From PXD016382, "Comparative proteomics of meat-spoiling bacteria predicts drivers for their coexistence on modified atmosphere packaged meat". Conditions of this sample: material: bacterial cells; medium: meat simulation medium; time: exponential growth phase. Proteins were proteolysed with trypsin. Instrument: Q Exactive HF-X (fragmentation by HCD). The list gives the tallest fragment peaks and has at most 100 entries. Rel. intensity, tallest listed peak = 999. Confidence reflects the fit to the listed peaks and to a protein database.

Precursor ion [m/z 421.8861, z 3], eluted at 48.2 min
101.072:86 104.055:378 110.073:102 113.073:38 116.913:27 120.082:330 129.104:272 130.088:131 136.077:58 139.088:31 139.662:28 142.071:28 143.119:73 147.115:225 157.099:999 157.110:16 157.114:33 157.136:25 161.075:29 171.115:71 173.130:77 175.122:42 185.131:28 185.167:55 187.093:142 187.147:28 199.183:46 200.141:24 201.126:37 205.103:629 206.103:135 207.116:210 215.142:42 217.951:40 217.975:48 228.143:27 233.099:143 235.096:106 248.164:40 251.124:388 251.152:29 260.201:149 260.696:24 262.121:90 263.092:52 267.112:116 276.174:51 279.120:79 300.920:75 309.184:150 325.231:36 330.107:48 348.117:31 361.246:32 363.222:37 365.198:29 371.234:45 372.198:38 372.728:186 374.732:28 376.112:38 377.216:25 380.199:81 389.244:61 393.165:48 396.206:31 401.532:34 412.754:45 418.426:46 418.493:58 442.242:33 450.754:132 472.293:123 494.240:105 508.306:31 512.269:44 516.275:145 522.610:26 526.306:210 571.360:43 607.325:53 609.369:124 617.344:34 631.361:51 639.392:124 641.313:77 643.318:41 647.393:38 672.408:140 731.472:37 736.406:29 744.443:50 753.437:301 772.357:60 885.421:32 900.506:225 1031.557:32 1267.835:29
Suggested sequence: TMMFNIHELK
Certainty: secure
Mods: none
Molecular formula: C56H90N14O15S2
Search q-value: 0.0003
From protein: Glycerol kinase (glpK, A0AAW9JWM7)
Protein positions: 189-198
Species: Carnobacterium maltaromaticum
What each peak is:
| m/z | ion |
|---|---|
| 104.055 | M immonium |
| 110.073 | H immonium |
| 120.082 | F immonium |
| 129.104 | y1-H2O+ |
| 130.088 | y1-NH3+ |
| 147.115 | y1+ |
| 205.103 | a2+ |
| 233.099 | b2+ |
| 260.201 | y2+ |
| 365.198 | internal-NIH |
| 371.234 | y3-H2O+ |
| 377.216 | y6++ |
| 380.199 | internal-IHE |
| 389.244 | y3+ |
| 393.165 | internal-MFN |
| 442.242 | y7-NH3++ |
| 450.754 | y7++ |
| 494.240 | internal-NIHE |
| 512.269 | internal-FNIH |
| 516.275 | y8++ |
| 526.306 | y4+ |
| 639.392 | y5+ |
| 736.406 | y6-NH3+ |
| 753.437 | y6+ |
| 900.506 | y7+ |
| 1031.557 | y8+ |